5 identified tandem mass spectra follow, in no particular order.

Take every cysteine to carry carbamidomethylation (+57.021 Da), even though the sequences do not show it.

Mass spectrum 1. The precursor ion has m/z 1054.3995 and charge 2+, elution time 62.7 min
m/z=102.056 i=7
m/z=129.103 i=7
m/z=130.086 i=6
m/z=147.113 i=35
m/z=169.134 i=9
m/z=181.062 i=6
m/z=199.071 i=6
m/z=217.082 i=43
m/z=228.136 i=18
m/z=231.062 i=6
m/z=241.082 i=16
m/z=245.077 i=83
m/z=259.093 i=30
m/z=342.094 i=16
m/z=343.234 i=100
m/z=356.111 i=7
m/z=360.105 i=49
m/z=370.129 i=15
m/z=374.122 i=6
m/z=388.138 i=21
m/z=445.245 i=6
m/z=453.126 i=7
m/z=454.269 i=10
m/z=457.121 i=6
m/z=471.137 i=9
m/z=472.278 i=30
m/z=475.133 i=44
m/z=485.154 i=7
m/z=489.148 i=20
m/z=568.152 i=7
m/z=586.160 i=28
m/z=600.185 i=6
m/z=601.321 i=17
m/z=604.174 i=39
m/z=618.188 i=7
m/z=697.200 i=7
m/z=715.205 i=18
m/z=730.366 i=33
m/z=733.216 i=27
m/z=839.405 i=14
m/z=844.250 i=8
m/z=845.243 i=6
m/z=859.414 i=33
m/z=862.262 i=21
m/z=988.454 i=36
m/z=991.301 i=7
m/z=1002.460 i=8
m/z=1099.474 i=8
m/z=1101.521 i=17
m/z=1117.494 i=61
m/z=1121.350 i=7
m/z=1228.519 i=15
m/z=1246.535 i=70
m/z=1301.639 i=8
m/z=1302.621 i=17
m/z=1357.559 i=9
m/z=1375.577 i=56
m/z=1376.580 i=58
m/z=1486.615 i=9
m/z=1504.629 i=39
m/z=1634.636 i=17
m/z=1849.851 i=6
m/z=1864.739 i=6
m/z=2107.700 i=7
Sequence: DEDDEEEEEEEEEEPVK
Confidence in the match: very strong
Next best: nothing close
Error: +4.0 ppm
Bond coverage: 14 of 16
Interpreted peaks:
* 102.056 = imm. E
* 129.103 = y1-H2O
* 130.086 = y1-NH3
* 147.113 = y1
* 217.082 = a2
* 231.062 = internal DD
* 241.082 = internal EE-H2O
* 245.077 = b2
* 259.093 = internal EE
* 342.094 = b3-H2O
* 343.234 = y3
* 356.111 = internal DEE-H2O
* 360.105 = b3
* 370.129 = internal EEE-H2O
* 374.122 = internal DEE
* 388.138 = internal EEE
* 454.269 = y4-H2O
* 457.121 = b4-H2O
* 472.278 = y4
* 475.133 = b4
* 489.148 = internal EDDE
* 586.160 = b5-H2O
* 601.321 = y5
* 604.174 = b5
* 715.205 = b6-H2O
* 730.366 = y6
* 733.216 = b6
* 844.250 = b7-H2O
* 859.414 = y7
* 862.262 = b7
* 988.454 = y8
* 991.301 = b8
* 1099.474 = y9-H2O
* 1117.494 = y9
* 1228.519 = y10-H2O
* 1246.535 = y10
* 1357.559 = y11-H2O
* 1375.577 = y11
* 1376.580 = y11 iso1
* 1486.615 = y12-H2O
* 1504.629 = y12

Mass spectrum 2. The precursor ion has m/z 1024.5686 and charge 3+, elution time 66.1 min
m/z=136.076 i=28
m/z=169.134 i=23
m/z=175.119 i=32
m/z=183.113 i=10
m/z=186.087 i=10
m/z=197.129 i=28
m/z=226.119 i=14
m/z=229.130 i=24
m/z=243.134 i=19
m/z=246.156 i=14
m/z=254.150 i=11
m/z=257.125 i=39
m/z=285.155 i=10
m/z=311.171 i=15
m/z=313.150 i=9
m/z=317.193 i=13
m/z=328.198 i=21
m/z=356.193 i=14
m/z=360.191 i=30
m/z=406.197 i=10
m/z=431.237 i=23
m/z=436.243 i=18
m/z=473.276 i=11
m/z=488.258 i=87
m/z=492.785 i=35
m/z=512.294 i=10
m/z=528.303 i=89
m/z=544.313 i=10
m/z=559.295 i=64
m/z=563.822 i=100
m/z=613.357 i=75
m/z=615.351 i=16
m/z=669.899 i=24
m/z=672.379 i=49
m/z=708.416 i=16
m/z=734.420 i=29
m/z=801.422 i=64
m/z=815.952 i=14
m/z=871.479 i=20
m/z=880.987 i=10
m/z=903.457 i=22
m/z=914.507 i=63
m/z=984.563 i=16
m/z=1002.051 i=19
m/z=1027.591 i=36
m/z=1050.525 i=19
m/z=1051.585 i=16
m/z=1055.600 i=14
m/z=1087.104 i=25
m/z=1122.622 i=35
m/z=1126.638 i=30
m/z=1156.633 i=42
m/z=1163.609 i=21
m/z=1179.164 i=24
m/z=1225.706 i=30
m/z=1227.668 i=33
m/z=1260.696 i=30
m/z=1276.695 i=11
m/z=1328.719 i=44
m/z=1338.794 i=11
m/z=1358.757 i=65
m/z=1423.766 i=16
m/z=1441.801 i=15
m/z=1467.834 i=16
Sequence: RVGAGAPVYLAAVLEYLTAEILELAGNAAR
Confidence in the match: very strong
Next best: nothing close
Error: +0.8 ppm
Bond coverage: 23 of 29
Interpreted peaks:
* 136.076 = imm. Y
* 169.134 = internal PV-CO
* 175.119 = y1
* 186.087 = internal NA
* 197.129 = internal PV
* 226.119 = internal GAP
* 229.130 = y2-NH3
* 243.134 = internal LE
* 246.156 = y2
* 257.125 = internal NAA
* 285.155 = internal VGAG
* 317.193 = y3
* 356.193 = internal LAGN
* 360.191 = internal PVY
* 406.197 = internal LEY
* 431.237 = y4
* 436.243 = b9^2+
* 473.276 = internal PVYL
* 488.258 = y5
* 492.785 = b10^2+
* 512.294 = b6
* 528.303 = b11^2+
* 544.313 = internal PVYLA
* 559.295 = y6
* 563.822 = b12^2+
* 613.357 = b13^2+
* 615.351 = internal PVYLAA
* 669.899 = b14^2+
* 672.379 = y7
* 708.416 = b8
* 734.420 = b15^2+
* 801.422 = y8
* 815.952 = b16^2+
* 871.479 = b9
* 914.507 = y9
* 984.563 = b10
* 1027.591 = y10
* 1055.600 = b11
* 1126.638 = b12
* 1156.633 = y11
* 1225.706 = b13
* 1227.668 = y12
* 1328.719 = y13
* 1338.794 = b14
* 1441.801 = y14
* 1467.834 = b15

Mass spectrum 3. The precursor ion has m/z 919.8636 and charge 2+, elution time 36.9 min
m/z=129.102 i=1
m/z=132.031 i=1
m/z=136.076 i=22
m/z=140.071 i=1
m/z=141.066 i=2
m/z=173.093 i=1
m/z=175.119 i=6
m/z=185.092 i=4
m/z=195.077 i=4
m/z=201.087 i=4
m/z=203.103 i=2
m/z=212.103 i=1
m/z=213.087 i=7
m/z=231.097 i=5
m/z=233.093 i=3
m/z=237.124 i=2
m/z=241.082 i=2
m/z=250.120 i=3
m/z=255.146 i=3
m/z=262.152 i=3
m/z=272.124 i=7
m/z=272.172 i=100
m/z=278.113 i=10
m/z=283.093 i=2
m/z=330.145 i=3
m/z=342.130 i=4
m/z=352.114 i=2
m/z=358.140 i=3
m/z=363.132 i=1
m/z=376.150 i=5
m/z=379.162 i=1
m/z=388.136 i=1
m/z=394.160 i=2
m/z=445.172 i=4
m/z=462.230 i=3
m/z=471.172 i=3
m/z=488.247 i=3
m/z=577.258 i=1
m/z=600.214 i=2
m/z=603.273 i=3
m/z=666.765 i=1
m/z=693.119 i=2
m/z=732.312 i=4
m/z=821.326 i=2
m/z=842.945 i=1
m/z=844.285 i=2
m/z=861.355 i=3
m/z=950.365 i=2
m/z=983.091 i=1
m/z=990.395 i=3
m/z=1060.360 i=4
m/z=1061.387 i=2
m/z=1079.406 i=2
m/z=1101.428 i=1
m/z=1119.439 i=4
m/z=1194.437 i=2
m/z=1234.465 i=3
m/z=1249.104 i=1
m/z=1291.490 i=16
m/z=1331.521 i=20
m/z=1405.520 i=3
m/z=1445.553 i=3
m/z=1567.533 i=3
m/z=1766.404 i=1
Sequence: ETYNPDEEEEDTDPR
Confidence in the match: very strong
Next best: nothing close
Error: +0.0 ppm
Bond coverage: 12 of 14
Interpreted peaks:
* 136.076 = imm. Y
* 175.119 = y1
* 203.103 = a2
* 212.103 = internal NP
* 213.087 = b2-H2O
* 231.097 = b2
* 250.120 = internal YN-CO
* 255.146 = y2-NH3
* 272.172 = y2
* 278.113 = internal YN
* 342.130 = internal PDE
* 376.150 = b3-H2O
* 379.162 = internal TYN
* 388.136 = internal EEE
* 394.160 = b3
* 471.172 = internal PDEE
* 488.247 = y4
* 600.214 = internal PDEEE
* 603.273 = y5
* 732.312 = y6
* 861.355 = y7
* 990.395 = y8
* 1101.428 = y9-H2O
* 1119.439 = y9
* 1234.465 = y10
* 1331.521 = y11
* 1445.553 = y12
* 1567.533 = b13

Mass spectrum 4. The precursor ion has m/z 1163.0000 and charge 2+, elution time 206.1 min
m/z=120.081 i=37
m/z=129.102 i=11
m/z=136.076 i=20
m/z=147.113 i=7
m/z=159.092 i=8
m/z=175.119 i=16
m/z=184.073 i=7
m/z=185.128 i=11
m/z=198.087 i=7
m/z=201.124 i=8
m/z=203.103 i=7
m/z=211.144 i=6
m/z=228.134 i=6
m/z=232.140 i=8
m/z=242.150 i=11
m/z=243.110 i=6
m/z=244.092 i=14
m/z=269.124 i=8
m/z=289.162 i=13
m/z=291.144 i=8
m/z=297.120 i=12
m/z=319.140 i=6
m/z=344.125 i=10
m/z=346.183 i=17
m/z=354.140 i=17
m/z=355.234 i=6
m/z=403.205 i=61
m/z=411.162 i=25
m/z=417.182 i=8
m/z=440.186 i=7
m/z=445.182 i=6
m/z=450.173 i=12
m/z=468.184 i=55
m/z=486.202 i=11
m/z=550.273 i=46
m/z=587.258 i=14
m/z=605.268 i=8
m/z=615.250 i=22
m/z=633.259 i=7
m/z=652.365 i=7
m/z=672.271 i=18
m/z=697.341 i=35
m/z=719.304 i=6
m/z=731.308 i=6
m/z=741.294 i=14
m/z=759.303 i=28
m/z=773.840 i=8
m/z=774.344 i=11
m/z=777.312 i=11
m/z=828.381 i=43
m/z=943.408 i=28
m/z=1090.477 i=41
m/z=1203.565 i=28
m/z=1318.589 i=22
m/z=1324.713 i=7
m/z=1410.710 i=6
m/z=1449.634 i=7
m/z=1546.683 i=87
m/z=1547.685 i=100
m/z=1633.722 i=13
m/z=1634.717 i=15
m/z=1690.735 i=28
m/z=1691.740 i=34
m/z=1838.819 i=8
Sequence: (+42.01)-SGSPSFSSPMDIFDMFFGGGGR
Confidence in the match: very strong
Next best: nothing close
Error: -1.0 ppm
Bond coverage: 15 of 21
Interpreted peaks:
* 120.081 = imm. F
* 175.119 = y1
* 232.140 = y2
* 289.162 = y3
* 319.140 = internal FGGG
* 344.125 = internal PMD
* 346.183 = y4
* 403.205 = y5
* 550.273 = y6
* 697.341 = y7
* 719.304 = internal PMDIFD
* 773.840 = y14^2+
* 774.344 = y14^2+ iso1
* 828.381 = y8
* 943.408 = y9
* 1090.477 = y10
* 1203.565 = y11
* 1318.589 = y12
* 1449.634 = y13
* 1546.683 = y14
* 1547.685 = y14 iso1
* 1633.722 = y15
* 1634.717 = y15 iso1

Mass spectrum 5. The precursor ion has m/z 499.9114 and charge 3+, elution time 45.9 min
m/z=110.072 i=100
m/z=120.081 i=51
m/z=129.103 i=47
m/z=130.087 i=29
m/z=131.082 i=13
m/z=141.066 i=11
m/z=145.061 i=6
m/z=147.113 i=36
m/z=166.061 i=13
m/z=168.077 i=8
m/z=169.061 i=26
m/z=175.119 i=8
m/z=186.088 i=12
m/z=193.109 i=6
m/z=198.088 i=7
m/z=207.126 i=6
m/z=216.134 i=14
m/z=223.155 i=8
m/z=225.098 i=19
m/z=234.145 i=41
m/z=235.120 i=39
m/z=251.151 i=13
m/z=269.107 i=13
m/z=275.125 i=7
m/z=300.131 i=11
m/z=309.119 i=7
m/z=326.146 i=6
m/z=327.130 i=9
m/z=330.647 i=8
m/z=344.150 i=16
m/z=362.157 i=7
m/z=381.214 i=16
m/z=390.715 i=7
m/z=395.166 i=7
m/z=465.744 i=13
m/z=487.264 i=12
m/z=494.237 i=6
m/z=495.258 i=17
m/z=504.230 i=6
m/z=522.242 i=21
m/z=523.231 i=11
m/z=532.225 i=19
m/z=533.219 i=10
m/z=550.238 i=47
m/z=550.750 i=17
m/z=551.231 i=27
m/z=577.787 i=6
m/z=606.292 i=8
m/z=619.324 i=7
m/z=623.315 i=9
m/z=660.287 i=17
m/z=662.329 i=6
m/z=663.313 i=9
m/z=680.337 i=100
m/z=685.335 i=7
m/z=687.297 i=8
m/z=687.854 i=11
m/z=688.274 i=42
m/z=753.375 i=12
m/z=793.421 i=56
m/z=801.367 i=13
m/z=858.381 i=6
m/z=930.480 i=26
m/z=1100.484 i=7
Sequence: QGGTSHHLGQNFSK
Confidence in the match: very strong
Next best: nothing close
Error: +0.2 ppm
Bond coverage: 11 of 13
Interpreted peaks:
* 110.072 = imm. H
* 120.081 = imm. F
* 129.103 = y1-H2O
* 130.087 = y1-NH3
* 147.113 = y1
* 168.077 = b2-H2O
* 169.061 = b2-NH3
* 186.088 = b2
* 216.134 = y2-H2O
* 223.155 = internal HL-CO
* 225.098 = b3-H2O
* 234.145 = y2
* 251.151 = internal HL
* 275.125 = internal HH
* 300.131 = internal GQN
* 326.146 = b4-H2O
* 327.130 = b4-NH3
* 362.157 = internal SHH
* 381.214 = y3
* 465.744 = y8^2+
* 494.237 = p-NH3^3+
* 495.258 = y4
* 550.238 = b6-H2O
* 550.750 = b11-NH3^2+
* 577.787 = y10^2+
* 606.292 = y5-NH3
* 623.315 = y5
* 662.329 = y6-H2O
* 663.313 = y6-NH3
* 680.337 = y6
* 685.335 = y13^2+
* 687.297 = b7-H2O
* 688.274 = b7-NH3
* 793.421 = y7
* 801.367 = b8-NH3
* 858.381 = b9-NH3
* 930.480 = y8
* 1100.484 = b11-NH3

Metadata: This sample is of Homo sapiens origin. Fragmentation mode: HCD.